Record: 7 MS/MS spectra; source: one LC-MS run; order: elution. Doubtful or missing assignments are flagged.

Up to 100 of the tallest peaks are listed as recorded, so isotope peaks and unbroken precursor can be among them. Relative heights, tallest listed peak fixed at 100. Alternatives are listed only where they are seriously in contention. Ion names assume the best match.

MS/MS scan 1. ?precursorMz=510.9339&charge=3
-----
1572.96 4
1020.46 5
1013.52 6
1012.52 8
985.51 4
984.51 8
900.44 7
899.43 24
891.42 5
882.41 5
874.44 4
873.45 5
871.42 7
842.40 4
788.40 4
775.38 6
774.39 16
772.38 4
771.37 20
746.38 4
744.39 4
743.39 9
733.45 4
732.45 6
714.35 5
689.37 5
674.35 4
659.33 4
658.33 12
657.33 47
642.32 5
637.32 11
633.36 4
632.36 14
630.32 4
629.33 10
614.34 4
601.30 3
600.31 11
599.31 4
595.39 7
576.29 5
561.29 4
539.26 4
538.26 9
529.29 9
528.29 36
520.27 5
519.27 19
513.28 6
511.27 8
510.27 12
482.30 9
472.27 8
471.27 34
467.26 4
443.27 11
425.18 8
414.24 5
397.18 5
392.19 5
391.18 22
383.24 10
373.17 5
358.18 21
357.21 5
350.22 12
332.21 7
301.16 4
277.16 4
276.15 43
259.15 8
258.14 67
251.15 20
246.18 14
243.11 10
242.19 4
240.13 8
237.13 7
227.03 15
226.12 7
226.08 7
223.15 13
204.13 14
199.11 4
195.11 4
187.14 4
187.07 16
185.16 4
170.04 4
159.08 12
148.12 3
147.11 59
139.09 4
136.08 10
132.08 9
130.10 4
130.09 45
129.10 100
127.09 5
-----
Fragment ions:
y1 +K: 147.11
y2 +E: 276.15
y3 +D: 391.18
y4 +K: 519.27
y5 +I: 632.36
b3 +(+57.02)-RGS: 358.18
b4 +I: 471.27
b5 +G: 528.29
b6 +E: 657.33
b7 +N: 771.37
b8 +Q: 899.43
b9 +I: 1012.52
y1-H2O: 129.10
y1-NH3: 130.09
y2-H2O: 258.14
y3-H2O: 373.17
y5-H2O: 614.34
y6-NH3: 743.39
b8-NH3: 882.41
a4: 443.27
a6: 629.33
internal GE-CO: 159.08
internal GE: 187.07
internal IK: 242.19
internal NQ: 243.11
internal IKD: 357.21
y1-H2O M+1: 130.10
y1 M+1: 148.12
y2-H2O M+1: 259.15
y2 M+1: 277.16
y3 M+1: 392.19
b5 M+1: 529.29
y5 M+1: 633.36
b6 M+1: 658.33
b6 M+2: 659.33
y6-NH3 M+1: 744.39
b7 M+1: 772.38
b8 M+1: 900.44
b9 M+1: 1013.52
Assignment: (+57.02)-RGSIGENQIKDEK, likely, 70%

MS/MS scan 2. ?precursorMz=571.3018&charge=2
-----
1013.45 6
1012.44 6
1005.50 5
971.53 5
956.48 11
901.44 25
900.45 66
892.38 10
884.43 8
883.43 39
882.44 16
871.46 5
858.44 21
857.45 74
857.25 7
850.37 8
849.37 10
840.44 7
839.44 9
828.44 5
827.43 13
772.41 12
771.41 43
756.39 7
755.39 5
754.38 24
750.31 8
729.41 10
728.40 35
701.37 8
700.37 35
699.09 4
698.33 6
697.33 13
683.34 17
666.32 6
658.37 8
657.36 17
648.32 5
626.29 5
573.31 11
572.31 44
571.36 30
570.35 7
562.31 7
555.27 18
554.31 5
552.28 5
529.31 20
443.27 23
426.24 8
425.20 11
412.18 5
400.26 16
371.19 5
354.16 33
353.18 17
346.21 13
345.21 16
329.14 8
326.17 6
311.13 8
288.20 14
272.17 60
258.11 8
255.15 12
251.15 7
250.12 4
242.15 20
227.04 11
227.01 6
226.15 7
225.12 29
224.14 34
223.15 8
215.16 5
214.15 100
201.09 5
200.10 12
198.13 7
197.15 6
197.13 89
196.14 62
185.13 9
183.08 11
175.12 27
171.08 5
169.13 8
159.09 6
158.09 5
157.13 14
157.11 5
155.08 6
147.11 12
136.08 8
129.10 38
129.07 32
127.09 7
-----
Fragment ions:
y1 +R: 175.12
y2 +P: 272.17
y3 +K(+43.01): 443.27
y5 +QE: 700.37
y6 +A: 771.41
y7 +E: 900.45
b2 +QI: 242.15
b3 +E: 371.19
y1-H2O: 157.11
y1-NH3: 158.09
y2-NH3: 255.15
y3-NH3: 426.24
y4-H2O: 554.31
y5-NH3: 683.34
y6-NH3: 754.38
y7-H2O: 882.44
y7-NH3: 883.43
b2-H2O: 224.14
b2-NH3: 225.12
b3-H2O: 353.18
b3-NH3: 354.16
b4-NH3: 425.20
b5-H2O: 552.28
a2: 214.15
internal EA-H2O: 183.08
internal AQ: 200.10
internal EA: 201.09
internal QE: 258.11
internal EAQ-H2O: 311.13
internal EAQ: 329.14
a2 M+1: 215.16
y6-NH3 M+1: 755.39
y6 M+1: 772.41
y7-NH3 M+1: 884.43
Assignment: QIEAQEK(+43.01)PR, very likely, 85%
PTMs: carbamylation on K7
Explained intensity: 44%
Cleavages seen: 6 of 8
Order not shown by the fragments: Q1-I2, Q5-E6

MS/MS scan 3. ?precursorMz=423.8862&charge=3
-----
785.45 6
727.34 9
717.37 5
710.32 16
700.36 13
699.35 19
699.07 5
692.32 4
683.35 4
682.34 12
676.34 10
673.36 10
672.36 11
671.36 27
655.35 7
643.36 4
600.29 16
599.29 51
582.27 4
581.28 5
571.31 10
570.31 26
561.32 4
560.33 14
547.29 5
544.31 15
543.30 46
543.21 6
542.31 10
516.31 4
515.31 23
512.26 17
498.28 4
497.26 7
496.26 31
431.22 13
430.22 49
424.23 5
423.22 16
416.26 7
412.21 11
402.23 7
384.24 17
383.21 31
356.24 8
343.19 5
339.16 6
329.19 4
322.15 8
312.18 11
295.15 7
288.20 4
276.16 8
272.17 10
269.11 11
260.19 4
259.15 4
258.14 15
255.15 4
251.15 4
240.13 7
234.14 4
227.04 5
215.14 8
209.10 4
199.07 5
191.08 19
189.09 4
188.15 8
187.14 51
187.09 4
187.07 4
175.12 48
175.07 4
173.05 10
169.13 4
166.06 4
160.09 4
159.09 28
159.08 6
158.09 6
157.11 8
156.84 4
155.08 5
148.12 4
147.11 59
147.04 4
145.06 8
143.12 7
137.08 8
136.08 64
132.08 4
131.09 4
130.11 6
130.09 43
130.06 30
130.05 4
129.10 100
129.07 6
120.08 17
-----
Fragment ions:
y1 +R: 175.12
y2 +H: 312.18
y3 +A: 383.21
y4 +E: 512.26
y5 +S: 599.29
y6 +Q: 727.34
b2 +RW: 343.19
b3 +S: 430.22
b4 +L: 543.30
b5 +Q: 671.36
y1-H2O: 157.11
y1-NH3: 158.09
y2-NH3: 295.15
y5-H2O: 581.28
y6-NH3: 710.32
b3-H2O: 412.21
a3: 402.23
a4: 515.31
a5: 643.36
W immonium: 159.09
W immonium M+1: 160.09
b3 M+1: 431.22
a4 M+1: 516.31
b4 M+1: 544.31
y5 M+1: 600.29
b5 M+1: 672.36
Assignment: RWSLQSEAHR, near certain, 99%
PTMs: none
Explained intensity: 35%
Cleavages seen: 8 of 9
Order not shown by the fragments: R1-W2

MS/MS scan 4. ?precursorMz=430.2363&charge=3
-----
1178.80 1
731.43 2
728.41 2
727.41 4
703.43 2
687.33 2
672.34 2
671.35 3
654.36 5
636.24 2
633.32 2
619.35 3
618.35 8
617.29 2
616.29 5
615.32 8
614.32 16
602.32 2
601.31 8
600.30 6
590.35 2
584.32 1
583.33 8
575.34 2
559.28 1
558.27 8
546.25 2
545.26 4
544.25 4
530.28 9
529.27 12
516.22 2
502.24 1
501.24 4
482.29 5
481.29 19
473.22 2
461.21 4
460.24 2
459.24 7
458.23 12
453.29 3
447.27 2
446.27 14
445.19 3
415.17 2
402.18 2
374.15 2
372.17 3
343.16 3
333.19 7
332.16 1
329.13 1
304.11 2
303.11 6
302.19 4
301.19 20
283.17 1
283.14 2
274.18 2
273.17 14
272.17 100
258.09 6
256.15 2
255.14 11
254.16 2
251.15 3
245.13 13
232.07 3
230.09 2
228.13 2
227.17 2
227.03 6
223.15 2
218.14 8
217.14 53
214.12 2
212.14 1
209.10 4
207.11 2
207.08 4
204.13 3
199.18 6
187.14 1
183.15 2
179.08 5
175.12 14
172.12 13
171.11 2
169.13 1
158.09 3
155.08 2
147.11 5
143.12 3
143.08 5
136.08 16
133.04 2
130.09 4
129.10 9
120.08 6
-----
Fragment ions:
y1 +K: 147.11
y2 +G: 204.13
y3 +P: 301.19
y4 +C(+57.02): 461.21
y5 +P: 558.27
y6 +L: 671.35
b4: 481.29
b5 +H: 618.35
b6 +L: 731.43
y1-H2O: 129.10
y1-NH3: 130.09
y3-H2O: 283.17
b5-NH3: 601.31
a1: 172.12
a4: 453.29
a5: 590.35
a6: 703.43
C(cam) immonium: 133.04
y3 M+1: 302.19
b4 M+1: 482.29
b5-NH3 M+1: 602.32
b5 M+1: 619.35
Assignment: (+43.01)-RPIAHLPC(+57.02)PGK, likely, 70%

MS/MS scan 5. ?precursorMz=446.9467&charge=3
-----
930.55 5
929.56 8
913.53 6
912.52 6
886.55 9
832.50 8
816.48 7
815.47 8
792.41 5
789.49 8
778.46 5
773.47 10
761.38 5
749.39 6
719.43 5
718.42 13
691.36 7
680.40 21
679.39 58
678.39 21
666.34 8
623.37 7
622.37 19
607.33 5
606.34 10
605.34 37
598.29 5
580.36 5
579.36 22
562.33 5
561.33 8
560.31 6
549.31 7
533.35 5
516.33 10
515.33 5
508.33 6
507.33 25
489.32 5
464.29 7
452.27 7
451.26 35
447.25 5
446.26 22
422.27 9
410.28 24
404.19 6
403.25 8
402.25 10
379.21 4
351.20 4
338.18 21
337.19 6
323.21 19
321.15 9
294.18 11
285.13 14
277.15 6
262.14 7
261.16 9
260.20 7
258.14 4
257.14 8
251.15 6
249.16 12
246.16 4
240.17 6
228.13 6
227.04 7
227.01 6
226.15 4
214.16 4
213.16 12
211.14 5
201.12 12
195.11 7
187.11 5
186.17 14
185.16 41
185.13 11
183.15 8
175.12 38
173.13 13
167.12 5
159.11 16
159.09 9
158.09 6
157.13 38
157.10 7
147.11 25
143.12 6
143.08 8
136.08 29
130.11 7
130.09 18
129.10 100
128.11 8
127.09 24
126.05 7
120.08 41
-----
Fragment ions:
y1 +R: 175.12
y2 +Y: 338.18
y3 +L: 451.26
y4 +K(+43.01): 622.37
y6 +PI: 832.50
y7 +P: 929.56
b2 +AL: 185.13
b4 +KP: 410.28
b5 +P: 507.33
y1-NH3: 158.09
y2-NH3: 321.15
y4-NH3: 605.34
y5-NH3: 718.42
y6-NH3: 815.47
y7-NH3: 912.52
b2-H2O: 167.12
b5-H2O: 489.32
b6-NH3++: 294.18
a2: 157.13
internal KPP: 323.21
Y immonium: 136.08
y3 M+1: 452.27
b5 M+1: 508.33
y4-NH3 M+1: 606.34
y4 M+1: 623.37
y5-NH3 M+1: 719.43
y6-NH3 M+1: 816.48
y7-NH3 M+1: 913.53
Assignment: ALKPPPIK(+43.01)LYR, very likely, 90%
PTMs: carbamylation on K8
Explained intensity: 34%
Cleavages seen: 7 of 10
Order not shown by the fragments: A1-L2, K3-P4, P6-I7

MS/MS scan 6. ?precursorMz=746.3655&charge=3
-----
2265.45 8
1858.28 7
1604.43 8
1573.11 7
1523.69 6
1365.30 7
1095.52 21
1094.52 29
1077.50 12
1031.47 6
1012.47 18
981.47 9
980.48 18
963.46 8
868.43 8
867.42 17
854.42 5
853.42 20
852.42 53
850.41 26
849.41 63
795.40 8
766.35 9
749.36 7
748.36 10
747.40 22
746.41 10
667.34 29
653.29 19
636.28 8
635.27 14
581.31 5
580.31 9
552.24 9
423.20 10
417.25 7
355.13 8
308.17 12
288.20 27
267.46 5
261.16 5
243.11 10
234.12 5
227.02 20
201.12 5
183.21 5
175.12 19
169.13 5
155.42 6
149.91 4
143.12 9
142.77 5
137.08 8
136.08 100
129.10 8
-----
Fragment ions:
y1 +R: 175.12
y2 +I: 288.20
y3 +E: 417.25
y4 +Y: 580.31
y5 +S: 667.34
y6 +Q: 795.40
y7 +G: 852.42
y8 +Q: 980.48
y9 +N: 1094.52
b2 +(+57.02)-LH: 308.17
b3 +D: 423.20
b4 +E: 552.24
b5 +T: 653.29
b7 +LT: 867.42
y8-NH3: 963.46
y9-NH3: 1077.50
b5-H2O: 635.27
b6-H2O: 748.36
b7-H2O: 849.41
b8-H2O: 1012.47
a1: 143.12
internal NQ: 243.11
Y immonium: 136.08
Y immonium M+1: 137.08
y4 M+1: 581.31
b5-H2O M+1: 636.28
b6-H2O M+1: 749.36
b7-H2O M+1: 850.41
y7 M+1: 853.42
y7 M+2: 854.42
b7 M+1: 868.43
y9 M+1: 1095.52
Assignment: (+57.02)-LHDETLTYLNQGQSYEIR, likely, 70%

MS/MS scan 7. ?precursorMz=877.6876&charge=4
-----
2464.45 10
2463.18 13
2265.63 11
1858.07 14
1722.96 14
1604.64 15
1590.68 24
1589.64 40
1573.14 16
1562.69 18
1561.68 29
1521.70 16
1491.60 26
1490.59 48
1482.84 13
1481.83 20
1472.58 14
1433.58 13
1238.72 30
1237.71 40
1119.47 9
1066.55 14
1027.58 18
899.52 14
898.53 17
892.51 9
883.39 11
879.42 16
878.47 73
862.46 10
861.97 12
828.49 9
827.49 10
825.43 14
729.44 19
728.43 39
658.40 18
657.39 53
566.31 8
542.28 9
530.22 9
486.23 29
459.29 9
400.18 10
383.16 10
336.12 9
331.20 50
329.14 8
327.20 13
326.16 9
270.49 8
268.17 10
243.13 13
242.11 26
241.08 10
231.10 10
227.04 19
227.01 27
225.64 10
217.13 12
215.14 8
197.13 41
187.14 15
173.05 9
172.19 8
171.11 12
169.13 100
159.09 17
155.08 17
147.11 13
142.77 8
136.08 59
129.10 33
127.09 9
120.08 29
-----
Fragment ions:
y1 +K: 147.11
y3 +PS: 331.20
y4 +K: 459.29
y6 +PT: 657.39
y7 +A: 728.43
y8 +V: 827.49
y9 +A: 898.53
y10 +E: 1027.58
y12 +PL: 1237.71
y14 +PF: 1481.83
y17 +PGS: 1722.96
y17++: 861.97
b12: 1433.58
b13 +G: 1490.59
b14 +V: 1589.64
y1-H2O: 129.10
b13-H2O: 1472.58
internal PGS: 242.11
internal VAP: 268.17
internal PTK: 327.20
internal YDG: 336.12
internal PGSPF: 486.23
F immonium: 120.08
Y immonium: 136.08
y6 M+1: 658.40
y7 M+1: 729.44
y8 M+1: 828.49
y12 M+1: 1238.72
y14 M+1: 1482.84
b13 M+1: 1491.60
Assignment: EEGPYEVEVTYDGVPVPGSPFPLEAVAPTKPSK, carrying a sodium ion in place of a proton (+21.982 Da) at an undetermined site, toss-up, 40%

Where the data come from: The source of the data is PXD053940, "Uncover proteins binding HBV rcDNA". Sample: Homo sapiens. Biotinylated HBV rcDNA on streptavidin magnetic beads incubated 5 min with HepG2-NTCP-K7 extract; washed, proteins eluted in 8 M urea, digested; LC-MS/MS on Orbitrap Exploris 480. Sample details: strain: HepG2-NTCP-K7; material: cell extract; time: 5 min; extract: streptavidin bead pull-down, urea elution. Digested with trypsin. The spectra come from Orbitrap Exploris 480, and fragmentation was by HCD.